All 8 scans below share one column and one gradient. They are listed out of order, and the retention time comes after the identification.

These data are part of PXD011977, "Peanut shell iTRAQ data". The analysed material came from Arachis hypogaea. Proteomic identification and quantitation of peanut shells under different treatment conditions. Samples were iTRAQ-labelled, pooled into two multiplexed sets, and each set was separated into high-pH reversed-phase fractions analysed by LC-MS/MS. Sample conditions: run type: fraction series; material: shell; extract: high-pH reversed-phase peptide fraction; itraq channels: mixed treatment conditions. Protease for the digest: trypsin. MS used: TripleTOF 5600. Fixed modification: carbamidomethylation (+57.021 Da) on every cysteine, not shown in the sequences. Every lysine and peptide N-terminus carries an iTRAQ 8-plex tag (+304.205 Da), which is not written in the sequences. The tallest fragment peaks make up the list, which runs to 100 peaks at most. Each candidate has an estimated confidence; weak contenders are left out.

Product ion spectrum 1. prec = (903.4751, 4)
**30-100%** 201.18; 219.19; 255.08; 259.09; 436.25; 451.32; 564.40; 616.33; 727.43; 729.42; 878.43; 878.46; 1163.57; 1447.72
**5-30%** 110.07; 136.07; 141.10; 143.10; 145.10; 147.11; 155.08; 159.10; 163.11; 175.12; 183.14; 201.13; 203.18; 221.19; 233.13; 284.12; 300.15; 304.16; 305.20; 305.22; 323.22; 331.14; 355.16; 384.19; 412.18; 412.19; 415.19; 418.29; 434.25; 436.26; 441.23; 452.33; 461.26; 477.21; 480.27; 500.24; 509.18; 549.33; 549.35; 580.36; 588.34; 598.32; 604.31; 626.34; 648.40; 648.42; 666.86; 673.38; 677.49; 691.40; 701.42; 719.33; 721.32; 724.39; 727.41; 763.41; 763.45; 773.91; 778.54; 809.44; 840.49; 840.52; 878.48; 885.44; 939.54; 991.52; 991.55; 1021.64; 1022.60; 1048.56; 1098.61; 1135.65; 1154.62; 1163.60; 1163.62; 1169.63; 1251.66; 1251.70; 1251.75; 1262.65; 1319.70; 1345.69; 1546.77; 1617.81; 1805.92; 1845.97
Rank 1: SSHLPLTEYDVALDAESLNPGEQIFEK (prob. 99%)
Marked peaks: 451.32: y1, 580.36: y2, 727.43: y3, 840.52: y4, 1154.62: y7, 1251.70: y8, 626.34: y8^2+, 616.33: b3, 729.42: b4, 939.54: b6, 1169.63: b8, 666.86: b9^2+, 1447.72: b10, 1546.77: b11, 773.91: b11^2+, 1617.81: b12, 1845.97: b14, 461.26: b2-H2O, 598.32: b3-H2O, 1022.60: b7-H2O, 588.34: a3, 701.42: a4, 1805.92: precursor^2+, 284.12: PGE internal, 412.18: PGEQ internal, 441.23: PLTE internal, 509.18: TEYD internal, 110.07: imm. H, 136.07: imm. Y
tR = 45.1 min

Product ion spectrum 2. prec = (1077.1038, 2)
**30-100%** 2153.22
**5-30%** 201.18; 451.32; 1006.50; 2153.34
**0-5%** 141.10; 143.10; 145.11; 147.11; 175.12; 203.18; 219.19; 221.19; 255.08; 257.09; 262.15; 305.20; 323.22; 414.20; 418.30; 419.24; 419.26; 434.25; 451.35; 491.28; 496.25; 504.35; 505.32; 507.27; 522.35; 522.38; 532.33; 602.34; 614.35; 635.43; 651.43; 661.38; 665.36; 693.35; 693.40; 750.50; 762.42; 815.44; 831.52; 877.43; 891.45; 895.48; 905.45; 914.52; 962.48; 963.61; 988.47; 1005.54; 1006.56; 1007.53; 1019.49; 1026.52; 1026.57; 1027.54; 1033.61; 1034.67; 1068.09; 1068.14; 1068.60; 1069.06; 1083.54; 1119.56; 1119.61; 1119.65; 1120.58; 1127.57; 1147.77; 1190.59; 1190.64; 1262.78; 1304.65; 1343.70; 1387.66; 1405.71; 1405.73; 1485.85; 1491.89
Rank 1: NLETEDIANTLLAK (prob. 90%)
Marked peaks: 451.32: y1, 522.35: y2, 635.43: y3, 963.61: y6, 1034.67: y7, 1262.78: y9, 419.26: b1, 532.33: b2, 661.38: b3, 762.42: b4, 891.45: b5, 1006.50: b6, 1119.56: b7, 1190.64: b8, 1304.65: b9, 1405.71: b10, 505.32: y2-NH3, 988.47: b6-H2O, 504.35: a2, 1068.09: precursor-H2O^2+, 1068.60: precursor-NH3^2+, 2153.22: precursor
tR = 35.8 min

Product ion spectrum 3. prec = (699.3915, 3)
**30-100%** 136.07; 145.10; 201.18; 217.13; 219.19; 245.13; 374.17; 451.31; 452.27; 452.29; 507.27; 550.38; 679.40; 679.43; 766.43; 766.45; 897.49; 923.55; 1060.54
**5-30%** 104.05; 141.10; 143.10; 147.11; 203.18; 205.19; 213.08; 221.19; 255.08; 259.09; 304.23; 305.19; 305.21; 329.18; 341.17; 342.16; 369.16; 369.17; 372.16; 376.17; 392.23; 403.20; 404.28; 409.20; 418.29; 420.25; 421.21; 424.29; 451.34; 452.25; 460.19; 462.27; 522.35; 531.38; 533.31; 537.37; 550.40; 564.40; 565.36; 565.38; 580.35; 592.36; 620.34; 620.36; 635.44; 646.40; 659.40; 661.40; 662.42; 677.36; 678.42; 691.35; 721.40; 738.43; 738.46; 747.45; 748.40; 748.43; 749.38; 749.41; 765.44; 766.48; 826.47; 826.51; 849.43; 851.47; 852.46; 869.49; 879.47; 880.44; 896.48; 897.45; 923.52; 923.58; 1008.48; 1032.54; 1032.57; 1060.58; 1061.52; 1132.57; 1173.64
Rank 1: FLNSMYLPFEVK (prob. 99%)
Marked peaks: 451.31: y1, 550.38: y2, 679.43: y3, 826.51: y4, 923.55: y5, 462.27: y5^2+, 452.27: b1, 565.36: b2, 679.40: b3, 766.45: b4, 897.49: b5, 1060.54: b6, 1173.64: b7, 661.40: b3-H2O, 748.43: b4-H2O, 749.41: b4-NH3, 879.47: b5-H2O, 880.44: b5-NH3, 424.29: a1, 537.37: a2, 1032.54: a6, 374.17: PFE internal, 104.05: imm. M, 136.07: imm. Y
tR = 53.6 min

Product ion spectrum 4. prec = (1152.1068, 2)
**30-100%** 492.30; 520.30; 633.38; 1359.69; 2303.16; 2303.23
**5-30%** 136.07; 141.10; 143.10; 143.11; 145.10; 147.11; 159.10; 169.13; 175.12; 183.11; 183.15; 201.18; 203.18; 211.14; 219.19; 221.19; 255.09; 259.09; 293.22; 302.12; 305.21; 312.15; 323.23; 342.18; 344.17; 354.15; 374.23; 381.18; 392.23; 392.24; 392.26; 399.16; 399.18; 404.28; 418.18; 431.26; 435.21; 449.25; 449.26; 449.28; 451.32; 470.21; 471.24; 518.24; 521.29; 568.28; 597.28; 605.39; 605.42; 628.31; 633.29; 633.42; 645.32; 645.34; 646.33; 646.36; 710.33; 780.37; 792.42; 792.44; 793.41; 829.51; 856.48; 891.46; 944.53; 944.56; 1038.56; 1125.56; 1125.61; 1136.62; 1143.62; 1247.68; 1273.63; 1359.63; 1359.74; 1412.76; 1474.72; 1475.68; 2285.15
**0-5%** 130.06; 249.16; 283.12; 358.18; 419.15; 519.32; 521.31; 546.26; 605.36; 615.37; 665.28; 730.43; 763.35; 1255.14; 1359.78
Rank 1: SGALPVDSFSFVFPIMER (prob. 99%)
Marked peaks: 175.12: y1, 645.34: y5, 792.42: y6, 891.46: y7, 1038.56: y8, 1125.56: y9, 1359.69: y11, 1474.72: y12, 392.24: b1, 449.26: b2, 520.30: b3, 633.38: b4, 829.51: b6, 944.53: b7, 1412.76: b11, 418.18: y3-NH3, 628.31: y5-NH3, 431.26: b2-H2O, 615.37: b4-H2O, 1247.68: b10-H2O, 492.30: a3, 605.39: a4, 312.15: PVD internal, 342.18: PIM internal, 546.26: PVDSF internal, 305.21: whole tag
tR = 57.2 min

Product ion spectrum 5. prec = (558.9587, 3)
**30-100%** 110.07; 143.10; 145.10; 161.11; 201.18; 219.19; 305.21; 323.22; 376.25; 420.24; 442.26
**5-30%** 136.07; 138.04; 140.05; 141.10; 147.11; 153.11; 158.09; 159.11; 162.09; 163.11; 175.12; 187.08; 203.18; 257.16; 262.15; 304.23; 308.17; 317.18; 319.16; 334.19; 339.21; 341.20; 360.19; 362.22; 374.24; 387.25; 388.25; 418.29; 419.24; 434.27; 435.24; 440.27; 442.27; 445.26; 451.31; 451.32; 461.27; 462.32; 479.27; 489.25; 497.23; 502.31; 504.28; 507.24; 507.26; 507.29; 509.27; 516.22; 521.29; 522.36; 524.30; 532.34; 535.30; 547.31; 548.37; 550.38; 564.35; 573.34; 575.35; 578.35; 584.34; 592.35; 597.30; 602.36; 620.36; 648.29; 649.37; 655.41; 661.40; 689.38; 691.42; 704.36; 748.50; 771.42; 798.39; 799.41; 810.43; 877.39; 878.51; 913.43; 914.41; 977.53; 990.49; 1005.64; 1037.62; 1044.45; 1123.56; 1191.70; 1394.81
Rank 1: HAATLEEDLESR (prob. 99%)
Marked peaks: 175.12: y1, 262.15: y2, 504.28: y4, 877.39: y7, 990.49: y8, 442.27: b1, 257.16: b2^2+, 584.34: b3, 158.09: y1-NH3, 334.19: b4-H2O^2+, 110.07: imm. H, 305.21: whole tag
tR = 14.5 min

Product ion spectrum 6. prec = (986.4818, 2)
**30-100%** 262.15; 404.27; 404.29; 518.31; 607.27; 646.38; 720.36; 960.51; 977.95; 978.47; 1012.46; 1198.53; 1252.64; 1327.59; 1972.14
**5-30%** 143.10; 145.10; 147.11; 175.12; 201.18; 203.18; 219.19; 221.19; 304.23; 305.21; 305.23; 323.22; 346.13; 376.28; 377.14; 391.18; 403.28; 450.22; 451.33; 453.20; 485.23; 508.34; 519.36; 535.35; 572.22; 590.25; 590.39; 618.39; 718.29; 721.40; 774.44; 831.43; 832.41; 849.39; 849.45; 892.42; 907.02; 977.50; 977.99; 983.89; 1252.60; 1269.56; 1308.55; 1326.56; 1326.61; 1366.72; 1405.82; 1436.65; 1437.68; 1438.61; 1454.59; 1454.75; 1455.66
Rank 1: VNQGAGEYEISEESR (prob. 99%)
Marked peaks: 175.12: y1, 262.15: y2, 607.27: y5, 720.36: y6, 849.39: y7, 1012.46: y8, 1198.53: y10, 1269.56: y11, 1326.56: y12, 404.29: b1, 518.31: b2, 646.38: b3, 774.44: b5, 960.51: b7, 1252.60: b9, 590.25: y5-NH3, 1308.55: y12-H2O, 1436.65: y13-H2O, 376.28: a1, 618.39: a3, 977.95: precursor-NH3^2+
tR = 11.3 min

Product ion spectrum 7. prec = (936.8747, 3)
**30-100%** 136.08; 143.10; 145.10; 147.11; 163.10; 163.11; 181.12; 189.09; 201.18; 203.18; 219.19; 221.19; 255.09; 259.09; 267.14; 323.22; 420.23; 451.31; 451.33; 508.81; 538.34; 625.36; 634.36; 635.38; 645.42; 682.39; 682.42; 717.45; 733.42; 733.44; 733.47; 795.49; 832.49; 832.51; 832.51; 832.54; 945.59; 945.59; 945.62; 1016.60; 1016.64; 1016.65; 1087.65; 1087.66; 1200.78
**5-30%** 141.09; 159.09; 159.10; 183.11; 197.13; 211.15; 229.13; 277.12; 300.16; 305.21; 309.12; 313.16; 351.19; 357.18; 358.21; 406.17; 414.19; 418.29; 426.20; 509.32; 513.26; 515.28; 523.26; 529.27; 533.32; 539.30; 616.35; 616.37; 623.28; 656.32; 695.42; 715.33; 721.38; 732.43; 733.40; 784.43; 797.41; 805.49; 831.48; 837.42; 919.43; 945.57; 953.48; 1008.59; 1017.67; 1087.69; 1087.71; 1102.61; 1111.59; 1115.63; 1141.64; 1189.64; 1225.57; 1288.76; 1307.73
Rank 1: DLTVVLAALSVDGLENVIGSSK (prob. 99%)
Marked peaks: 451.33: y1, 538.34: y2, 682.39: y4, 795.49: y5, 1008.59: y7, 1307.73: y10, 420.23: b1, 533.32: b2, 634.36: b3, 733.44: b4, 832.51: b5, 945.59: b6, 1016.64: b7, 1087.66: b8, 616.37: b3-H2O, 305.21: whole tag
tR = 61.9 min

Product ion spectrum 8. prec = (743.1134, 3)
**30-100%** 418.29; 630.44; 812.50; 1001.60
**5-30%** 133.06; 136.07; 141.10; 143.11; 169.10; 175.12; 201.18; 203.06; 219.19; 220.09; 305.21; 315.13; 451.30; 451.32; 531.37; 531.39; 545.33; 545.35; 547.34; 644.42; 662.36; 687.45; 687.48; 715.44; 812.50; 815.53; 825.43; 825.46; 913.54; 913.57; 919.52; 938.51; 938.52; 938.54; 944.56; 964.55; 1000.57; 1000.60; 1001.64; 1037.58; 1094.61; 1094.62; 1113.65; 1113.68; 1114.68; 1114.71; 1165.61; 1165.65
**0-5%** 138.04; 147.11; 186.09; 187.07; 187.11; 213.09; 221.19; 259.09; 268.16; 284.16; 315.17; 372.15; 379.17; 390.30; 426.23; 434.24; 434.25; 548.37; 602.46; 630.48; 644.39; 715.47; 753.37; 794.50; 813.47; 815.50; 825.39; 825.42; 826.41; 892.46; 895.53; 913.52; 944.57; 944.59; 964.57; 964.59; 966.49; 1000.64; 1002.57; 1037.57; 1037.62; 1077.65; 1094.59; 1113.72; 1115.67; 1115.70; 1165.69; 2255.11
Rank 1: ILVGQEGILSTPAVSAVIR (prob. 99%)
Marked peaks: 175.12: y1, 545.33: y5, 644.42: y6, 715.44: y7, 812.50: y8, 913.54: y9, 1000.57: y10, 1113.65: y11, 418.29: b1, 531.39: b2, 630.44: b3, 687.48: b4, 815.53: b5, 944.57: b6, 1001.60: b7, 1114.68: b8, 794.50: y8-H2O, 895.53: y9-H2O, 390.30: a1, 602.46: a3, 268.16: PAV internal, 315.13: GQE internal, 426.23: PAVSA internal, 305.21: whole tag
tR = 45.4 min